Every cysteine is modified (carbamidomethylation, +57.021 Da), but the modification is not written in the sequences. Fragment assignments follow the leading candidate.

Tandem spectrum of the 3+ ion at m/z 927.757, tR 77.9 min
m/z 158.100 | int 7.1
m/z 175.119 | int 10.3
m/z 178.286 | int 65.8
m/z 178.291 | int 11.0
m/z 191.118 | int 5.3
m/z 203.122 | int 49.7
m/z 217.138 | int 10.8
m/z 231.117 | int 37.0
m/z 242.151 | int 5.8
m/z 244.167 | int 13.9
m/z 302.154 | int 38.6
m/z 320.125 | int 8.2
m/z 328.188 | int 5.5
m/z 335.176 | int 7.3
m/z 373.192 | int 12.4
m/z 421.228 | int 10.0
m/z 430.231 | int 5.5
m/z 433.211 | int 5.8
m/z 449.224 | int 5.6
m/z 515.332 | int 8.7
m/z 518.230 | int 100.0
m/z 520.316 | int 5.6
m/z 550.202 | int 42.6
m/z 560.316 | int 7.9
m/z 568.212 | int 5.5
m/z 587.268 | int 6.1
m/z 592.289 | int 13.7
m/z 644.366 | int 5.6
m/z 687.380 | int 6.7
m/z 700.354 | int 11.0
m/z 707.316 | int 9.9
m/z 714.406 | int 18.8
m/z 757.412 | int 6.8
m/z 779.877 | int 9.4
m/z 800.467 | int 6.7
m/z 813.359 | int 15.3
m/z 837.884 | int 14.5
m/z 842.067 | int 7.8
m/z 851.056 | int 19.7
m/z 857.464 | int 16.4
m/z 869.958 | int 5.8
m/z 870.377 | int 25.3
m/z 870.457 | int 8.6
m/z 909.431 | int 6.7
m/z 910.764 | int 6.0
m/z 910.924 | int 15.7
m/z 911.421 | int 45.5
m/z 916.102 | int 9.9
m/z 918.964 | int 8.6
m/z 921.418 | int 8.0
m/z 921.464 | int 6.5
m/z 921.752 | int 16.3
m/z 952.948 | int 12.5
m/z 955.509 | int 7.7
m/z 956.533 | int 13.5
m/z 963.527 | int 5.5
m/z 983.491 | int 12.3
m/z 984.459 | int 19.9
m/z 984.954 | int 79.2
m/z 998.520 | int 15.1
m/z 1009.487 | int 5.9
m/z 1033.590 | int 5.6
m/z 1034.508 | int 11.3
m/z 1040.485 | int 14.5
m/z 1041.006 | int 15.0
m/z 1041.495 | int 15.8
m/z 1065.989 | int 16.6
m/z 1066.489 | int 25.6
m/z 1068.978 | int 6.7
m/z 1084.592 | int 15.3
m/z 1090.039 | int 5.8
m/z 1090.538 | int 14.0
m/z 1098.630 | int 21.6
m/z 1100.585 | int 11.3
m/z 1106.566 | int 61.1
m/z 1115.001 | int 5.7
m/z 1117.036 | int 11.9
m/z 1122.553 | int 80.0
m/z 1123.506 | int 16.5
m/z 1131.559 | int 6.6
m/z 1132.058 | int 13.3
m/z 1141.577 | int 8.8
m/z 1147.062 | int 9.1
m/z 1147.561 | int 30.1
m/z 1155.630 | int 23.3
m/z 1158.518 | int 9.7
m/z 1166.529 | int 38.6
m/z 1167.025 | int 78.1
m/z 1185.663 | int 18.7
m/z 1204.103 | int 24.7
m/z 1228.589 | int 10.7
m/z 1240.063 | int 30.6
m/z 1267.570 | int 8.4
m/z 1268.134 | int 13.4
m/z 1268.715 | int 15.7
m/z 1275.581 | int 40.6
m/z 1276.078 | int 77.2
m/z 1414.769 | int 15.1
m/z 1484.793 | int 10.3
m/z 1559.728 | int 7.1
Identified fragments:
y17^2+: 984.954
y20^2+: 1167.025
y22^2+: 1276.078
a2: 203.122
y16^2+: 911.421
b3: 302.154
b2: 231.117
y18^2+: 1066.489
y22^3+: 851.056
y19^2+: 1123.506
precursor-18^3+: 921.752
b7: 813.359
y15^2+: 837.884
y5: 592.289
y9: 1034.508
y11: 1228.589
y1: 175.119
a4: 421.228
y20-17^2+: 1158.518
y22-17^2+: 1267.570
y14: 1559.728
b20-18^2+: 1115.001
b4: 449.224
First choice: MVAFSNYFFDTTQ(deam)GHSQINGCTVR
Certainty: 45%
Other contenders: MVAFSNYFFDTTQGHSQIN(deam)GCTVR, 30%; MVAFSNYFFDTTQGHSQINGCTVR selected as M+1, 20%
Precursor neutral mass: 2780.249 Da

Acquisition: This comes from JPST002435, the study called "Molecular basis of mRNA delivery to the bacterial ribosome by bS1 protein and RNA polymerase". Organism of origin: Escherichia coli. Recorded for this sample: fraction: peptide SEC fraction 8. Proteolysis was carried out with trypsin. Instrument used: Orbitrap Fusion Lumos. Fragmentation used: HCD.